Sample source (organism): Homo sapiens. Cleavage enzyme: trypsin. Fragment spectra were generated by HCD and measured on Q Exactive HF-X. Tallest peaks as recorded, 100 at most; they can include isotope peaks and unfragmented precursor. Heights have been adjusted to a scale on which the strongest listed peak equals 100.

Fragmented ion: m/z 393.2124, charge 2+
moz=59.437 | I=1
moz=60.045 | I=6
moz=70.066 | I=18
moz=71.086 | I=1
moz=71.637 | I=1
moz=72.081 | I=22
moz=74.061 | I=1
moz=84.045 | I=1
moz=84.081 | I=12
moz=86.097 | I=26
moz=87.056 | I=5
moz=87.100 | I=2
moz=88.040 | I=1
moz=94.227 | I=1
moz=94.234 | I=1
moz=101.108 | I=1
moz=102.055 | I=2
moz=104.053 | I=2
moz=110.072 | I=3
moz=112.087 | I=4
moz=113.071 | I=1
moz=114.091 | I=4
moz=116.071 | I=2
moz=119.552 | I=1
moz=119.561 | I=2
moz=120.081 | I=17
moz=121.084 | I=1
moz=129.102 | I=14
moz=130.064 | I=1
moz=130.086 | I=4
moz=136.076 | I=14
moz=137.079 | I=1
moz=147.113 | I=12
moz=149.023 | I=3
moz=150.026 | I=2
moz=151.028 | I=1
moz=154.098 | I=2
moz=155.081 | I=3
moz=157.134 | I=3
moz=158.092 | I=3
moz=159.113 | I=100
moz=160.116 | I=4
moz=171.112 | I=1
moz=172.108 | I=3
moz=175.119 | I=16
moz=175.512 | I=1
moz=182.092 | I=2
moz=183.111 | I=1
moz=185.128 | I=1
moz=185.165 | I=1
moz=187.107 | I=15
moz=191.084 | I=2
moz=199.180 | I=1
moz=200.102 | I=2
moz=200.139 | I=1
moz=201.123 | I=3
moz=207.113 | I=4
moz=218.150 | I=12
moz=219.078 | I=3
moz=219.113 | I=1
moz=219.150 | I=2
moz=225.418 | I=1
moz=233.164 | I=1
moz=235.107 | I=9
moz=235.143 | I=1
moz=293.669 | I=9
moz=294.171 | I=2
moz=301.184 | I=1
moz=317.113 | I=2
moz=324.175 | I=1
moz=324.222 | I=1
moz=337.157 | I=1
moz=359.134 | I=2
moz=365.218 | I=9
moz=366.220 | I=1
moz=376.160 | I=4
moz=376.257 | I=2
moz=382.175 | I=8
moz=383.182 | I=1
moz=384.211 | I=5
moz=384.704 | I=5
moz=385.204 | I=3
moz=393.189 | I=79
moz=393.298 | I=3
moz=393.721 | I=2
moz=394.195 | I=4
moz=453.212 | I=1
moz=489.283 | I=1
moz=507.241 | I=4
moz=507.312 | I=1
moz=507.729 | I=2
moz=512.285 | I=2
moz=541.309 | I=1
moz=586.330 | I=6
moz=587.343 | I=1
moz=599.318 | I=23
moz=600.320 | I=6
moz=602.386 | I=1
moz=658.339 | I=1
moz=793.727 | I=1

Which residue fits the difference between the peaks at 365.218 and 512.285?
Delta = 147.067; match: phenylalanine (F) (residue mass 147.068).

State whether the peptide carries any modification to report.
Modifications to report: none.

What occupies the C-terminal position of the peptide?
Lysine, K.

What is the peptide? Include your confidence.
{"SVSFFAK": 0.99}

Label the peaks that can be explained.
a1+: 60.045
imm. V: 72.081
imm. K-NH3: 84.081
imm. K: 101.108
imm. F: 120.081
imm. F M+1: 121.084
y1-H2O+: 129.102
y1-NH3+: 130.086
y1+: 147.113
a2+: 159.113
a2+ M+1: 160.116
b2+: 187.107
y2-H2O+: 200.139
y2-NH3+: 201.123
int SF-CO: 207.113
y2+: 218.150
int FA: 219.113
y2+ M+1: 219.150
int SF: 235.107
y3+: 365.218
y3+ M+1: 366.220
int SFF: 382.175
int SFF M+1: 383.182
p-H2O++: 384.211
int SFFA: 453.212
y4+: 512.285
y5+: 599.318
y5+ M+1: 600.320

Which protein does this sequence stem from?
Elongator complex protein 6 (ELP6, Q0PNE2), residues 253 to 259.

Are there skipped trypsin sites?
Zero missed sites.